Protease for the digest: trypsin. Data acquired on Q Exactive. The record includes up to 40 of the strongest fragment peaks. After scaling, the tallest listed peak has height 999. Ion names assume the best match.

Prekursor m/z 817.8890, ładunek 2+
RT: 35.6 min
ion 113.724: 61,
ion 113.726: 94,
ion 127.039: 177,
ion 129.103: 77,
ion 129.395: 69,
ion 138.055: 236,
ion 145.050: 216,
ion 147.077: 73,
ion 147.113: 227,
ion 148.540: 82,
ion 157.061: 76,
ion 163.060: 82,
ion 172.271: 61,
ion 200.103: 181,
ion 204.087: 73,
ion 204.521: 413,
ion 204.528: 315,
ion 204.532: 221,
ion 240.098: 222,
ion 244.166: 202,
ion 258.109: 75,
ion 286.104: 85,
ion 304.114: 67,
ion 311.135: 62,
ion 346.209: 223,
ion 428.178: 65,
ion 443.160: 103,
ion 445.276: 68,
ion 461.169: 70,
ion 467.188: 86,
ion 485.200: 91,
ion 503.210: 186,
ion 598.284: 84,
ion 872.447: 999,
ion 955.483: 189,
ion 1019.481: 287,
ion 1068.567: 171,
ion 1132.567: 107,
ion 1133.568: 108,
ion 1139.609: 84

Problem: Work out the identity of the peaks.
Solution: y(1) = 147.113 | y(3) = 346.209 | y(4) = 445.276 | y(8) = 872.447 | y(9) = 1019.481 | y(10) = 1132.567 | b(3) = 304.114 | b(5) = 503.210 | y(1)-H2O = 129.103 | y(9)-CH4SO = 955.483 | y(10)-CH4SO = 1068.567 | y(11)-CH4SO = 1139.609 | b(2)-H2O = 157.061 | b(3)-H2O = 286.104 | b(5)-H2O = 485.200 | b(6)-H2O = 598.284 | a(2) = 147.077 | int. QA = 200.103 | int. EQ-H2O = 240.098 | int. EQ = 258.109 | int. PSNE = 428.178 | y(10) isotope = 1133.568

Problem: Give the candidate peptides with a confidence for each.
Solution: SSEQAIM[+15.9949]PSNEVAQK
Certainty: high

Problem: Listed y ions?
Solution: y1, y3, y4, y8, y9 and y10.

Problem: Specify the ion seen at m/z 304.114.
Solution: Peak m/z 304.114 -> b(3): the first 3 residues (SSE), charge 1+.